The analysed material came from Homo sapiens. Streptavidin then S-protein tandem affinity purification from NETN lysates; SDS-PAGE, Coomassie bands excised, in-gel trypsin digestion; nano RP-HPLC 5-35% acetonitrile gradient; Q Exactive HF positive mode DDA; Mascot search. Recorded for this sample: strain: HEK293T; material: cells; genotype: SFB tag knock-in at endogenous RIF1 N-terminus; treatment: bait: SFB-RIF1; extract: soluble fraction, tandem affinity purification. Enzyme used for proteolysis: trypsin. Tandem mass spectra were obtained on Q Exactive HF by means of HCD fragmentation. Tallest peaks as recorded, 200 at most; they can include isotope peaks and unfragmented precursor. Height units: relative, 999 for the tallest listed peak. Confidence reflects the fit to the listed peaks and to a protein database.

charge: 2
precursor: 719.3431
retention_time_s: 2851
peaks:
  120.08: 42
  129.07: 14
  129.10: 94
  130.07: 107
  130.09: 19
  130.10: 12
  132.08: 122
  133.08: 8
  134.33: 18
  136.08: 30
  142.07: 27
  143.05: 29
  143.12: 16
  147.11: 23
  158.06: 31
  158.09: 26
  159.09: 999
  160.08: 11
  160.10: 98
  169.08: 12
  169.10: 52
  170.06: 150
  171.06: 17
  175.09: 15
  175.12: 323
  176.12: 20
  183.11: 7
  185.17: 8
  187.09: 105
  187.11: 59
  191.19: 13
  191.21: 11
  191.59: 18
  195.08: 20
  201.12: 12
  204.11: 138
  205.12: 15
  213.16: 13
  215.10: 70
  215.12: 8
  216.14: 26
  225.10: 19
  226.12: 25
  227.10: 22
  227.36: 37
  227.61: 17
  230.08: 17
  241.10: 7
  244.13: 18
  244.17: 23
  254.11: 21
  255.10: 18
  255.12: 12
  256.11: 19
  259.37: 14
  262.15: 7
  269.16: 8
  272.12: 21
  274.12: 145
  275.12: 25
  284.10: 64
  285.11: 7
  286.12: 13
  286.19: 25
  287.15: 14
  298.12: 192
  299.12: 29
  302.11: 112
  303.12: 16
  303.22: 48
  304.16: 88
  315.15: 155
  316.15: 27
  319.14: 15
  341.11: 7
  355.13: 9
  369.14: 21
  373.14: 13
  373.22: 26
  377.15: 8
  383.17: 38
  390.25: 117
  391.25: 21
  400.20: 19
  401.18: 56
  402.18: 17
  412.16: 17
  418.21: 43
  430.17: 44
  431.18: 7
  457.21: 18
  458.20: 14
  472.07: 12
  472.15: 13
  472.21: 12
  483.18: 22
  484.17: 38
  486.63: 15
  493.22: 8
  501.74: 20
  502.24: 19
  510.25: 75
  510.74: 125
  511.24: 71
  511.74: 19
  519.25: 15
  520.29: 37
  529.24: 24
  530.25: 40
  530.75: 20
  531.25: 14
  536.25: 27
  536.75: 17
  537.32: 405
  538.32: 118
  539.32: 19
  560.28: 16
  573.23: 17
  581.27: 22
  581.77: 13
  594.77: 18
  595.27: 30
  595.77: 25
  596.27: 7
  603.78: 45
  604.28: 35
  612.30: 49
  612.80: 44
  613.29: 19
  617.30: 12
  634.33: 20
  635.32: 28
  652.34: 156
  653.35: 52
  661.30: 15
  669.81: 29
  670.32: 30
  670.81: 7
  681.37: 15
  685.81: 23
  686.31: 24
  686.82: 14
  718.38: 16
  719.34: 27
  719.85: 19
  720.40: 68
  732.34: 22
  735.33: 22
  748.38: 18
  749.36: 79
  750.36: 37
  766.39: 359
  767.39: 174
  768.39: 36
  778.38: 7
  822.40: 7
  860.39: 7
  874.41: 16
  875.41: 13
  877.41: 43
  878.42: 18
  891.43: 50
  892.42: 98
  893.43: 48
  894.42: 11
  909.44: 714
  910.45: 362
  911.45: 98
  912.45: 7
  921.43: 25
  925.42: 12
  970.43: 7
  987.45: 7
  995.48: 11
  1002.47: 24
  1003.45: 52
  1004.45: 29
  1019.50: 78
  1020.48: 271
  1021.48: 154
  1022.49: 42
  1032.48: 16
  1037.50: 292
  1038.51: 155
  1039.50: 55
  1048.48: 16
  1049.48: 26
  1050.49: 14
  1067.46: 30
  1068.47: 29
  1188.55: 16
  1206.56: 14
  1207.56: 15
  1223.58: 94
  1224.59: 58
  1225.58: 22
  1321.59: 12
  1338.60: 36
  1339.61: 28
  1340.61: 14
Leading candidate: VDWQE[Methyl]NDFSKR
Chance of being right: 0.90
PTMs: methylation on E5; Chemical formula: C63H92N18O21; Calculated mass: 1436.6684 Da; Mass error: +2.2 ppm; Matched intensity: 71%; Cleavages seen: 10 of 10; Taxon: Homo sapiens; Measured neutral mass: 1436.672 Da; Order taken from the database: none
What each peak is: 120.08 = immonium F, 158.09 = y1-NH3, 159.09 = immonium W, 160.10 = immonium W iso1, 175.12 = y1, 176.12 = y1 iso1, 187.11 = a2, 215.10 = b2, 216.14 = int SK, 230.08 = int ND, 244.13 = int QE[Methyl]-CO, 254.11 = int QE[Methyl]-H2O, 272.12 = int QE[Methyl], 274.12 = int DW-CO, 275.12 = int DW-CO iso1, 286.19 = y2-NH3, 287.15 = int WQ-CO, 302.11 = int DW, 303.12 = int DW iso1, 303.22 = y2, 315.15 = int WQ, 316.15 = int WQ iso1, 355.13 = int E[Methyl]ND-H2O, 373.14 = int E[Methyl]ND, 373.22 = y3-NH3, 377.15 = int NDF, 383.17 = b3-H2O, 390.25 = y3, 391.25 = y3 iso1, 401.18 = b3, 402.18 = b3 iso1, 430.17 = int DWQ, 431.18 = int DWQ iso1, 458.20 = int WQE[Methyl], 510.25 = y8-H2O++, 510.74 = y8-NH3++, 511.24 = y8-NH3++ iso1, 511.74 = y8-NH3++ iso2, 519.25 = y8++, 520.29 = y4-NH3, 529.24 = b4, 537.32 = y4, 538.32 = y4 iso1, 539.32 = y4 iso2, 573.23 = int DWQE[Methyl], 603.78 = y9-NH3++, 604.28 = y9-NH3++ iso1, 612.30 = y9++, 612.80 = y9++ iso1, 613.29 = y9++ iso2, 634.33 = y5-H2O, 635.32 = y5-NH3, 652.34 = y5, 653.35 = y5 iso1, 661.30 = y10-NH3++, 669.81 = y10++, 719.34 = precursor++, 719.85 = precursor++ iso1, 748.38 = y6-H2O, 749.36 = y6-NH3, 750.36 = y6-NH3 iso1, 766.39 = y6, 767.39 = y6 iso1, 768.39 = y6 iso2, 891.43 = y7-H2O, 892.42 = y7-NH3, 893.43 = y7-NH3 iso1, 909.44 = y7, 910.45 = y7 iso1, 911.45 = y7 iso2, 912.45 = y7 iso3, 1019.50 = y8-H2O, 1020.48 = y8-NH3, 1021.48 = y8-NH3 iso1, 1022.49 = y8-NH3 iso2, 1037.50 = y8, 1038.51 = y8 iso1, 1039.50 = y8 iso2, 1206.56 = y9-NH3, 1207.56 = y9-NH3 iso1, 1223.58 = y9, 1224.59 = y9 iso1, 1225.58 = y9 iso2, 1321.59 = y10-NH3, 1338.60 = y10, 1339.61 = y10 iso1, 1340.61 = y10 iso2